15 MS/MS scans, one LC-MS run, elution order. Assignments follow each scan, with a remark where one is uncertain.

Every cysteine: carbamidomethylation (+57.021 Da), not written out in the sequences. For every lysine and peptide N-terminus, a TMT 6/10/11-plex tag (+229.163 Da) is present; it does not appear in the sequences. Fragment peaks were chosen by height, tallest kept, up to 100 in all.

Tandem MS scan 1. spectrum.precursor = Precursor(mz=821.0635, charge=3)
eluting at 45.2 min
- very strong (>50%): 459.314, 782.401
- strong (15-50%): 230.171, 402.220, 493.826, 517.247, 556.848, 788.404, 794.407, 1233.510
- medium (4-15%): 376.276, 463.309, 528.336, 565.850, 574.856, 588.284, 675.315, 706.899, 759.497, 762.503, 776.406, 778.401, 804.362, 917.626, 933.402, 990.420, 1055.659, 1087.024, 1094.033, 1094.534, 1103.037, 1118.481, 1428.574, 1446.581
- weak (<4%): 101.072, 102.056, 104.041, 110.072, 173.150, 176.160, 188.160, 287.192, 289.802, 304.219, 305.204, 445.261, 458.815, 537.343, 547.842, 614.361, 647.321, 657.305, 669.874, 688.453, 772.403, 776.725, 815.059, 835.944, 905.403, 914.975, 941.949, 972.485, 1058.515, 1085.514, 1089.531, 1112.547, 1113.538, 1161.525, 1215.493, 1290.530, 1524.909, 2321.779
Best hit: GDDASEEGQN(deam)GS(ph)SPKSK (strong)
Protein: Alpha-adducin (Add1, Q9QYC0) | Protein positions: 453-469 | Order not shown by the fragments: S12-S13, P14-K15
Ions assigned:
101.072  immonium Q
102.056  immonium E
230.171  tag ion
287.192  b1+
376.276  y1+
402.220  b2+
459.314  y4++
463.309  y2+
493.826  y5-H2O++
517.247  b3+
537.343  y6-H3PO4++
565.850  y7-H3PO4++
588.284  b4+
647.321  a5+
657.305  b5-H2O+
675.315  b5+
788.404  p-H3PO4+++
804.362  b6+
815.059  p-H2O+++
905.403  a7+
917.626  y4+
933.402  b7+
990.420  b8+
1118.481  b9+
1215.493  b10-H2O+
1233.510  b10+
1290.530  b11+
1446.581  b13-H3PO4+

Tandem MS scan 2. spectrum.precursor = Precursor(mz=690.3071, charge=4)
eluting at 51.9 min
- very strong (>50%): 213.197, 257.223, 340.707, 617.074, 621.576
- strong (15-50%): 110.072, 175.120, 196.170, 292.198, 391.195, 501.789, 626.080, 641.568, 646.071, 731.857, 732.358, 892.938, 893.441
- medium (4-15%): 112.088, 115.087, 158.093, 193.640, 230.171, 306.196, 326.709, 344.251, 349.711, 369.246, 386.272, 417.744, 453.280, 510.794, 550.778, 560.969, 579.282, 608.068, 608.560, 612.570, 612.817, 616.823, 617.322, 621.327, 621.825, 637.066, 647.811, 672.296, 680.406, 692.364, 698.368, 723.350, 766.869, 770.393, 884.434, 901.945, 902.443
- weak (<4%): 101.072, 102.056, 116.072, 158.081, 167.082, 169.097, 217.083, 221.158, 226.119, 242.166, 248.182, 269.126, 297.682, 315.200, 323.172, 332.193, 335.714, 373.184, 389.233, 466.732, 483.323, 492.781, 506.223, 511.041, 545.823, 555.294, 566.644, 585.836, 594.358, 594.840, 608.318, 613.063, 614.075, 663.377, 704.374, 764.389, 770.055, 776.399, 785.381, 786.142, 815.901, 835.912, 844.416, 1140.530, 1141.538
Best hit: RPQS(ph)PGVS(ph)PAHSERLPS(ph)DSER (strong)
Protein: Msx2-interacting protein (Spen, Q62504) | Protein positions: 755-775 | Order not shown by the fragments: S4-G6, V7-S17, S19-E20
Ions assigned:
101.072  immonium Q
102.056  immonium E
110.072  immonium H
112.088  immonium R-NH3
158.093  y1-NH3+
175.120  y1+
193.640  b1++
230.171  tag ion
242.166  b2++
297.682  b3-NH3++
306.196  b3++
340.707  b4-H3PO4++
373.184  y3-H2O+
386.272  b1+
389.233  b5-H3PO4++
391.195  y3+
417.744  b6-H3PO4++
466.732  b6++
483.323  b2+
506.223  y4+
550.778  b8-H3PO4++
579.282  y10-H3PO4++
594.358  b3-NH3+
647.811  y11-H3PO4++
672.296  y6-H3PO4+
680.406  b4-H3PO4+
731.857  y13-H3PO4++
732.358  y13-H3PO4++ 13C
785.381  y7-H3PO4+

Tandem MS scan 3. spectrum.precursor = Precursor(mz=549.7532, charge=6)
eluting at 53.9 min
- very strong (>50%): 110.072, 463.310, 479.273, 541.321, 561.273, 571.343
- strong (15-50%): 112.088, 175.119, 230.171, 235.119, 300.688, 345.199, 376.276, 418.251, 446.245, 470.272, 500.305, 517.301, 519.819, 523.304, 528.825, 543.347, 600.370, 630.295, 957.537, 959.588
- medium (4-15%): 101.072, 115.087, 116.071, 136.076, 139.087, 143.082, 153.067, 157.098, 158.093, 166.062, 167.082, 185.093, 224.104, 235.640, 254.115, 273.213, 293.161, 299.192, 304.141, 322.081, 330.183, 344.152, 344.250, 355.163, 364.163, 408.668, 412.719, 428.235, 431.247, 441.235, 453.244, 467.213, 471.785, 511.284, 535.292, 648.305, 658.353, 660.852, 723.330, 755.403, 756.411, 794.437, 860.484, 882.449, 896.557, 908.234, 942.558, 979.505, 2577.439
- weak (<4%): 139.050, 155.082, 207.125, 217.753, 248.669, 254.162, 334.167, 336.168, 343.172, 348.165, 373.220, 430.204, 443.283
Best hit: DTDSTGS(ph)PDRDGM(ox)QPSPHEPPYHSK at M+1 (weak) or DTDSTGSPDRDGM(ox)QPS(ph)PHEPPYHSK at M+1 (very weak) or DTDST(ph)GSPDRDGM(ox)QPSPHEPPYHSK at M+1 (very weak)
Localization is not certain.
Protein: SH3-containing GRB2-like protein 3-interacting protein 1 (Sgip1, Q8VD37) | Protein positions: 21-45
Ions assigned for the leading candidate:
101.072  immonium Q
110.072  immonium H
112.088  immonium R-NH3
136.076  immonium Y
157.098  internal PS-CO
167.082  internal PS-H2O
185.093  internal PS
207.125  internal PH-CO
230.171  tag ion
235.119  internal PH
300.688  y3++
322.081  internal GS(ph)P
345.199  b1+
364.163  internal PHE
376.276  y1+
418.251  a2+
428.235  b2-H2O+
446.245  b2+
463.310  y2+
470.272  y6-H2O++
479.273  y6++
561.273  b3+
600.370  y3+
630.295  b4-H2O+
648.305  b4+
660.852  y9++
860.484  y5+
957.537  y6+

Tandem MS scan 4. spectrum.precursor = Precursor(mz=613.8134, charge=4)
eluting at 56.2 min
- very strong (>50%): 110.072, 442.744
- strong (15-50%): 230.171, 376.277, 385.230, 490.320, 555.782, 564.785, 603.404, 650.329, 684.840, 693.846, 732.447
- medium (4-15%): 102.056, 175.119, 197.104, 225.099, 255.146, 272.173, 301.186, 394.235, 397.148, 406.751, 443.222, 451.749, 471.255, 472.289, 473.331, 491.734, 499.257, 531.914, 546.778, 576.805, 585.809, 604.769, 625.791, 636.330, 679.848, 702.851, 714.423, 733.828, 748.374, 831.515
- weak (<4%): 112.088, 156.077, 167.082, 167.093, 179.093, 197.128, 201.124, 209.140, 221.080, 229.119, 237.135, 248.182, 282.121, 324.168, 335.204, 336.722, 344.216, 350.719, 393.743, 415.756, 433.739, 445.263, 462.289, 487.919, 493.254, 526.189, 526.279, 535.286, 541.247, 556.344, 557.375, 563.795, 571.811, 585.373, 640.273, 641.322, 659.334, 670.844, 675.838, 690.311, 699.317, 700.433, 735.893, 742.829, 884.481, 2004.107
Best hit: NTRVSN(deam)GQT(ph)ESHVELNK (strong)
Protein: Erythrocyte membrane protein band 4.1 like 1 (Epb41l1, E9PV14) | Protein positions: 672-688 | Order not shown by the fragments: G7-E10
Ions assigned:
102.056  immonium E
110.072  immonium H
112.088  immonium R-NH3
197.104  internal SH-CO
201.124  internal VE-CO
209.140  internal HV-CO
225.099  internal SH
229.119  internal VE
230.171  tag ion
237.135  internal HV
301.186  b3++
324.168  internal SHV
344.216  b1+
350.719  b4++
376.277  y1+
385.230  b5-H2O++
394.235  b5++
442.744  b6-H2O++
445.263  b2+
451.749  b6++
471.255  b7-H2O++
490.320  y2+
535.286  b8-H2O++
541.247  b12+++
585.809  b9-H3PO4++
603.404  y3+
625.791  b9-H2O++
650.329  b10-H3PO4++
690.311  b10-H2O++
693.846  b11-H3PO4++
699.317  b10++
700.433  b4+
732.447  y4+
733.828  b11-H2O++
742.829  b11++
831.515  y5+
884.481  b6-H2O+

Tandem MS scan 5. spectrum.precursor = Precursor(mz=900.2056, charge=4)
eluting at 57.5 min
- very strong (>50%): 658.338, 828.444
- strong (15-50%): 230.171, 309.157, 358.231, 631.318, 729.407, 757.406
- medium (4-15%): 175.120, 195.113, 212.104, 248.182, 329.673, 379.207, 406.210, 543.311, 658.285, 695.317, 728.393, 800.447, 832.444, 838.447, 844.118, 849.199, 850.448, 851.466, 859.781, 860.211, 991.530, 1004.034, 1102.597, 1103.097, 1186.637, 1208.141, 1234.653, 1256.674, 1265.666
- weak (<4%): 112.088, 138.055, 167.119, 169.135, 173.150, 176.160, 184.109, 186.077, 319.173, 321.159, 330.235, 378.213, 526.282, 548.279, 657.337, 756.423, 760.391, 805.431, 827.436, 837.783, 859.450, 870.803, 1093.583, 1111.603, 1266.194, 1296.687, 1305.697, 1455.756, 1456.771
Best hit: QGQDVAPPPNPVPQRT(ph)SPTGPKN(deam)M(ox)QTSGR (weak) or QGQDVAPPPNPVPQRTS(ph)PTGPKNM(ox)QTSGR at M+1 (very weak) or QGQDVAPPPNPVPQRT(ph)SPTGPKNM(ox)QTSGR at M+1 (very weak)
Ions assigned for the leading candidate:
112.088  immonium R-NH3
167.119  internal PP-CO
175.120  y1+
184.109  internal PN-CO
195.113  internal PP
212.104  internal PN
230.171  tag ion
309.157  internal PPN
319.173  y3+
330.235  a1+
358.231  b1+
406.210  internal PPPN
526.282  b3-NH3+
543.311  b3+
548.279  y5+
631.318  y6-CH4SO+
658.338  b4+
695.317  y6+
728.393  y12-CH4SO++
729.407  a5+
757.406  b5+
760.391  y12++
800.447  a6+
828.444  b6+

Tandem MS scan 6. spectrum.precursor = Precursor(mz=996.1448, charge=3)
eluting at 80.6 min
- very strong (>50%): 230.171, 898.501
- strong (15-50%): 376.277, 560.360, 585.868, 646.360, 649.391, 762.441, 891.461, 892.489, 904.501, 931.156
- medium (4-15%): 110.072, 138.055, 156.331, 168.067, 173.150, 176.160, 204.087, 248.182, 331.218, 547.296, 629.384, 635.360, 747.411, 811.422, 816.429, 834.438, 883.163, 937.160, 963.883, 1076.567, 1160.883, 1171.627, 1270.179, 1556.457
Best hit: TESVTSGPLS(ph)PEGS(ph)PSKS(ph)PSK (strong) or TESVTSGPLS(ph)PEGS(ph)PS(ph)KSPSK (very weak)
Localization is not certain.
Protein: Beta-adducin (Add2, Q9QYB8) | Protein positions: 683-703 | Order not shown by the fragments: E2-S3, P8-S18, P19-S20
Ions assigned for the leading candidate:
230.171  tag ion
331.218  b1+
376.277  y1+
547.296  b3+
560.360  y3+
585.868  y7-H3PO4++
629.384  y4-H3PO4+
646.360  b4+
747.411  b5+
816.429  b6-H2O+
834.438  b6+
891.461  b7+

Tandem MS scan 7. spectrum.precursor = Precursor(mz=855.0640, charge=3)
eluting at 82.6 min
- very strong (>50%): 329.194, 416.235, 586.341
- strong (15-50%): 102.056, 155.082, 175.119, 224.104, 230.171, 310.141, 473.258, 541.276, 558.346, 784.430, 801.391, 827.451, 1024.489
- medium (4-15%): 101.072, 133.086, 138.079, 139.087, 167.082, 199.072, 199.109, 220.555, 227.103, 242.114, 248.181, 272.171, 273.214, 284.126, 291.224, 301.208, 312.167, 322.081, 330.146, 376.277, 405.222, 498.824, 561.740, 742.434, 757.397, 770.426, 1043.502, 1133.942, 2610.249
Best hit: AN(deam)GLPSGPETASEPGS(ph)PYPDGPR (strong)
Protein: Pleckstrin homology domain-containing family A member 6 (Plekha6, Q7TQG1) | Protein positions: 236-258 | Order not shown by the fragments: P5-S6, P8-E13, P14-S16, P17-Y18, P19-D20
Ions assigned:
102.056  immonium E
155.082  internal GP
175.119  y1+
199.109  internal PE-CO
224.104  internal PSG-H2O
227.103  internal PE
230.171  tag ion
242.114  internal PSG
272.171  y2+
273.214  a1+
284.126  internal GPE
301.208  b1+
312.167  y3-NH3+
322.081  internal PGS(ph)
329.194  y3+
416.235  b2+
473.258  b3+
541.276  y5+
558.346  a4+
561.740  y10++
586.341  b4+
742.434  a6+
770.426  b6+
801.391  y7+
827.451  b7+
1024.489  y10-H3PO4+

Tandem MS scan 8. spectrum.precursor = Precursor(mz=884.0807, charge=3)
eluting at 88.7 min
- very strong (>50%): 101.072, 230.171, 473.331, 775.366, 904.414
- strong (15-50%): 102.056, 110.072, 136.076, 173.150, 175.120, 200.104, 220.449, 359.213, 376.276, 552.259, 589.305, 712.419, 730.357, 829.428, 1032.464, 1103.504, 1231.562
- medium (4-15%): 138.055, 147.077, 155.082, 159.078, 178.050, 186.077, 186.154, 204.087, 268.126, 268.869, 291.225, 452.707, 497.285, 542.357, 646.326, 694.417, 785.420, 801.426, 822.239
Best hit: ETEGEEQAQLLHVSS(ph)PNLASDS (moderate) or ETEGEEQAQLLHVS(ph)SPNLASDS (very weak) or ETEGEEQAQLLHVSSPNLAS(ph)DS (very weak)
Localization is not certain.
Protein: Potassium voltage-gated channel subfamily A member 1 (Kcna1, P16388) | Protein positions: 418-439
Ions assigned for the leading candidate:
101.072  immonium Q
102.056  immonium E
110.072  immonium H
230.171  tag ion
359.213  b1+
589.305  b3+
646.326  b4+
775.366  b5+
904.414  b6+
1032.464  b7+
1103.504  b8+
1231.562  b9+

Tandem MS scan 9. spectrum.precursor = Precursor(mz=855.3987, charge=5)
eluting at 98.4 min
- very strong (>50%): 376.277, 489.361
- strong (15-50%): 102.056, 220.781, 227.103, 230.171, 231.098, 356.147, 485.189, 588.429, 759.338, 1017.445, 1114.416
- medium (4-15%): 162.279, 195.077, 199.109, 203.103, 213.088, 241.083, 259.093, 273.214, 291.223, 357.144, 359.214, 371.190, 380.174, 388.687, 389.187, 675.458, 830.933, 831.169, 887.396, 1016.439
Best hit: ES(ph)ESDQEPEEEIGM(ox)TSEKNDETESTETSVLK at M+2 (weak) or ESES(ph)DQEPEEEIGM(ox)TSEKNDETESTETSVLK at M+2 (very weak) or ES(ph)ESDQEPEEEIGM(ox)TSEKN(deam)DETESTETSVLK at M+1 (very weak)
Protein: Ankyrin-2 (Ank2, Q8C8R3) | Protein positions: 1425-1455
Ions assigned for the leading candidate:
102.056  immonium E
199.109  internal EP-CO
203.103  internal ET-CO
213.088  internal ET-H2O
227.103  internal EP
230.171  tag ion
231.098  internal ET
241.083  internal EE-H2O
259.093  internal EE
356.147  internal EPE
359.214  b1+
376.277  y1+
485.189  internal EPEE
489.361  y2+
588.429  y3+
675.458  y4+
759.338  b5-H3PO4+
887.396  b6-H3PO4+
1016.439  b7-H3PO4+
1017.445  b7-H3PO4+ 13C
1114.416  b7+

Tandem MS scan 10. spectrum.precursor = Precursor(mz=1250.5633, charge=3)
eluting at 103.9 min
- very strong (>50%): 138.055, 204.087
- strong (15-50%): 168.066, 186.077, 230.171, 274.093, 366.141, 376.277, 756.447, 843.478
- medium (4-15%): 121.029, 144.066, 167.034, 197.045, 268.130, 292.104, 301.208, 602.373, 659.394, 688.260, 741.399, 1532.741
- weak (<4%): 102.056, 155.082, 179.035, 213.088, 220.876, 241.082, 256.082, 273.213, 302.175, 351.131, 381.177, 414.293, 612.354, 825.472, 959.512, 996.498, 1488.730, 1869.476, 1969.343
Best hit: ALS(ph)EEM(ox)GDTLEEGSASPTSPDCSLDSPGPEK at M+2 (weak) or ALSEEM(ox)GDTLEEGSASPTS(ph)PDCSLDSPGPEK at M+2 (very weak) or ALSEEM(ox)GDTLEEGSAS(ph)PTSPDCSLDSPGPEK at M+2 (very weak) or ALSEEM(ox)GDTLEEGSASPTSPDCS(ph)LDSPGPEK at M+2 (very weak)
Localization is not certain.
Ions assigned for the leading candidate:
102.056  immonium E
230.171  tag ion
273.213  a1+
301.208  b1+
376.277  y1+
381.177  internal PGPE
414.293  b2+
602.373  y3+
612.354  b4-H3PO4+
659.394  y4+
688.260  internal PDCSLD
741.399  b5-H3PO4+
756.447  y5+
825.472  y6-H2O+
843.478  y6+

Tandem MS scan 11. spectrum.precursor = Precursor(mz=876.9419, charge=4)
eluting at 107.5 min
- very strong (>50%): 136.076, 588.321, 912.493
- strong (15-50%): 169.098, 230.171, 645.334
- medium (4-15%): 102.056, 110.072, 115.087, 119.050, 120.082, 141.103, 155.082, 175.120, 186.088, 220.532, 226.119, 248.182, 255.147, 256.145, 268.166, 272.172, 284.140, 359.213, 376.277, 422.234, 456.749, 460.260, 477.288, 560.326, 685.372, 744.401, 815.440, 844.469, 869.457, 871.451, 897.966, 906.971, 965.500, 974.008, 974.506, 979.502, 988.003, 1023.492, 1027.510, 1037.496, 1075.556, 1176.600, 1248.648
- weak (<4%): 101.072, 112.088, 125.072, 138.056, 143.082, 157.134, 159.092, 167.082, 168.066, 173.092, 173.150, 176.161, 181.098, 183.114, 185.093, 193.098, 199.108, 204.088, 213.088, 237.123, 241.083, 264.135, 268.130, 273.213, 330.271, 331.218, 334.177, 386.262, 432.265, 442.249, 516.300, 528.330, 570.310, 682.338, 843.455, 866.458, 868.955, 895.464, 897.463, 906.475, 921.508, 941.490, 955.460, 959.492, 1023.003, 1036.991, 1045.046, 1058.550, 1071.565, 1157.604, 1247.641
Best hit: ETQPWSS(ph)PKGSEGYLAATYPAVGQTSPR at M+1 (moderate) or ETQPWS(ph)SPKGSEGYLAATYPAVGQTSPR at M+1 (very weak) or ETQPWSSPKGS(ph)EGYLAATYPAVGQTSPR at M+1 (very weak)
Localization is not certain.
Protein: Neurofibromin (Nf1, Q04690) | Protein positions: 2492-2519
Ions assigned for the leading candidate:
101.072  immonium Q
102.056  immonium E
112.088  immonium R-NH3
115.087  internal AA-CO
136.076  immonium Y
141.103  internal PA-CO
143.082  internal AA
155.082  internal AT-H2O
159.092  immonium W
167.082  internal SP-H2O
169.098  internal PA
173.092  internal AT
175.120  y1+
185.093  internal SP
186.088  internal GQ
226.119  internal QP
230.171  tag ion
255.147  y2-NH3+
256.145  internal PW-CO
268.166  internal PAV
272.172  y2+
284.140  internal PW
331.218  a1+
334.177  internal GYL
359.213  b1+
432.265  a2+
442.249  b2-H2O+
456.749  y9++
460.260  b2+
560.326  a3+
570.310  b3-H2O+
588.321  b3+
645.334  y6+
685.372  b4+
744.401  y7+
815.440  y8+
843.455  a5+
871.451  b5+
895.464  y9-NH3+
906.475  b13-H3PO4++
906.971  b13-H3PO4++ 13C
912.493  y9+
955.460  b13++
988.003  b14-H3PO4++
1027.510  b7-H3PO4+
1036.991  b14++
1037.496  b14++ 13C
1075.556  y10+
1176.600  y11+
1247.641  y12+
1248.648  y12+ 13C

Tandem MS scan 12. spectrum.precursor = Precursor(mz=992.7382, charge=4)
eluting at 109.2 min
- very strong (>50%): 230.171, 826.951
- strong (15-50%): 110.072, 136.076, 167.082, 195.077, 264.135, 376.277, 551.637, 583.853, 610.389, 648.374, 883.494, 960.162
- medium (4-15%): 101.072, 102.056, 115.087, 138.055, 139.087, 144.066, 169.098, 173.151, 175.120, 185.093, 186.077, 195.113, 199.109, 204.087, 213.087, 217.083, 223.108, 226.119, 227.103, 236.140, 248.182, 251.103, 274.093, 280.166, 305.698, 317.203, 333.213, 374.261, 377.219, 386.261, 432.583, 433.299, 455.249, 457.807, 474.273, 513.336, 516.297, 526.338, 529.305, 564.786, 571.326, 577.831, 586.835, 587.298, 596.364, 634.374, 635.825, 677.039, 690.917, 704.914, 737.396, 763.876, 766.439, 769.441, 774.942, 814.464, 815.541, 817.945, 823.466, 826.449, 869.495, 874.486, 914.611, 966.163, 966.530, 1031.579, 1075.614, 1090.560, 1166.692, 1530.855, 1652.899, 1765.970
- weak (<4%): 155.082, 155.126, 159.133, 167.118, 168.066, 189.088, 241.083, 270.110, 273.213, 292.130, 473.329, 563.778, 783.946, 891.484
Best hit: VKEVHDELEDLPS(ph)PPPPLS(ph)PPPTTS(ph)PHK (moderate) or VKEVHDELEDLPS(ph)PPPPLS(ph)PPPT(ph)TSPHK (very weak) or VKEVHDELEDLPS(ph)PPPPLS(ph)PPPTT(ph)SPHK (very weak)
Localization is not certain.
Protein: Gephyrin (Gphn, Q8BUV3) | Protein positions: 176-203
Ions assigned for the leading candidate:
102.056  immonium E
110.072  immonium H
230.171  tag ion
305.698  y3++
376.277  y1+
432.583  b7+++
457.807  b4++
513.336  y2+
526.338  b5++
551.637  b10+++
583.853  b6++
586.835  y9-H3PO4++
587.298  y8++
610.389  y3+
635.825  y9++
648.374  b7++
704.914  b8++
769.441  b9++
815.541  b3+
817.945  b10-H2O++
826.951  b10++
874.486  b11-H2O++
883.494  b11++
914.611  b4+
966.530  b13-H3PO4++
1075.614  y8-H3PO4+
1166.692  b6+
1652.899  b10+
1765.970  b11+

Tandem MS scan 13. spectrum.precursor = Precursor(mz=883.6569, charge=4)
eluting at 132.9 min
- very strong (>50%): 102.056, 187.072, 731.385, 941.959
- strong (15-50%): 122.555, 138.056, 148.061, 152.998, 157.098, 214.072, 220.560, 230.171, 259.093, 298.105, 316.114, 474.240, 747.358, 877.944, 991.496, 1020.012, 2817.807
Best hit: EDMAALEKDYEEVGVDSVEGEGEEEGEE (strong)
Order not shown by the fragments: E1-D2, M3-A5, L6-D9, Y10-E12, V15-E27
Ions assigned:
102.056  immonium E
148.061  y1+
157.098  internal VG
187.072  internal EG
230.171  tag ion
259.093  y2-H2O+
316.114  y3-H2O+
474.240  b2+
731.385  b9++
747.358  b5+
941.959  b12++
991.496  b13++
1020.012  b14++

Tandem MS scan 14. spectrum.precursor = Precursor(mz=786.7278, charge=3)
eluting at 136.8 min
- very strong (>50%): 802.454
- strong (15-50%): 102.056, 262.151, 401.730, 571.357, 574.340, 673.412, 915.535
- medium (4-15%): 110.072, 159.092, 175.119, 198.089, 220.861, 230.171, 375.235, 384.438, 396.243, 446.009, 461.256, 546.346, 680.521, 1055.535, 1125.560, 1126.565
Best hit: GSSSEVFSDAAREGWLQFR (very weak) or QT(ph)LDAGSQTSISGDIGVRSR at M+1 (very weak) or QTLDAGS(ph)QTSISGDIGVRSR at M+1 (very weak) or QTLDAGSQTSIS(ph)GDIGVRSR at M+1 (very weak)
Ions assigned for the leading candidate:
102.056  immonium E
159.092  immonium W
175.119  y1+
230.171  tag ion
461.256  b3+

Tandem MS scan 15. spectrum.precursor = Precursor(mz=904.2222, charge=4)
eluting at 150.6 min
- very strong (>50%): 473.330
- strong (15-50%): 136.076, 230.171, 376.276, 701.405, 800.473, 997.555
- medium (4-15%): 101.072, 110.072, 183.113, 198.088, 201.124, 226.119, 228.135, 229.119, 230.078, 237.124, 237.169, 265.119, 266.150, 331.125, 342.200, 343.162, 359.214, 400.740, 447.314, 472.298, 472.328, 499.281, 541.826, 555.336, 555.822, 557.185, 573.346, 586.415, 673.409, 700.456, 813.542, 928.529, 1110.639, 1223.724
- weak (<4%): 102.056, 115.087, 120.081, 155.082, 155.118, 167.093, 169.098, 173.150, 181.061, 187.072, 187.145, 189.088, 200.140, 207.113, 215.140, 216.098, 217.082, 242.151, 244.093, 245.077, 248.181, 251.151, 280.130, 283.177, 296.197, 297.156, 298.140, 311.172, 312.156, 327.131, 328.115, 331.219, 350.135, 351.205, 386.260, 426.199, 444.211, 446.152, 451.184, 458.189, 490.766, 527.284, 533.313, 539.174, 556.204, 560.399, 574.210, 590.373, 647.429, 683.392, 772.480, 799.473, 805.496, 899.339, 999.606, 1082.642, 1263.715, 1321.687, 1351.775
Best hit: EITQVQS(ph)LIQDTNDINDITYADLNLPK at M+1 (moderate) or EITQVQS(ph)LIQDTN(deam)DINDITYADLNLPK (very weak) or EITQVQS(ph)LIQDTNDIN(deam)DITYADLNLPK (very weak)
The 1 Da shift has two readings: isotope or deamidation.
Protein: Tyrosine-protein phosphatase non-receptor type substrate 1 (Sirpa, P97797) | Protein positions: 421-447
Ions assigned for the leading candidate:
101.072  immonium Q
102.056  immonium E
136.076  immonium Y
187.072  internal AD
187.145  internal IT-CO
189.088  internal DT-CO
198.088  internal TN-H2O
200.140  internal QV-CO
201.124  internal DI-CO
215.140  internal IT
216.098  internal TN
217.082  internal DT
228.135  internal QV
229.119  internal DI
230.078  internal ND
230.171  tag ion
237.124  internal TY-CO
237.169  y2++
242.151  internal IQ
244.093  internal QD
265.119  internal TY
331.125  internal DTN
331.219  a1+
343.162  internal NDI
350.135  internal YAD
359.214  b1+
376.276  y1+
444.211  internal TNDI
446.152  internal DTND
451.184  internal TYAD
458.189  internal DIND
472.298  b2+
473.330  y2+
555.336  b3-H2O+
573.346  b3+
586.415  y3+
673.409  a4+
683.392  b4-H2O+
700.456  y4+
701.405  b4+
772.480  a5+
800.473  b5+
813.542  y5+
928.529  b6+
997.555  b7-H3PO4+
999.606  y7+
1110.639  b8-H3PO4+
1223.724  b9-H3PO4+
1263.715  y9+
1351.775  b10-H3PO4+

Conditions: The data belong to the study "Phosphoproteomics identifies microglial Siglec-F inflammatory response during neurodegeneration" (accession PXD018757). Material from Mus musculus was analysed. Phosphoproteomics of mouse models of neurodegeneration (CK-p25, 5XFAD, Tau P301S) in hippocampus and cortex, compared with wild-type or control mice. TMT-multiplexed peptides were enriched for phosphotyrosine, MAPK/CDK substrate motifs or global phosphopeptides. Sample conditions: method: TMT labelled, phosphopeptide enrichment, LC-MS/MS. The enzyme used for digestion was trypsin. Fragmentation | HCD.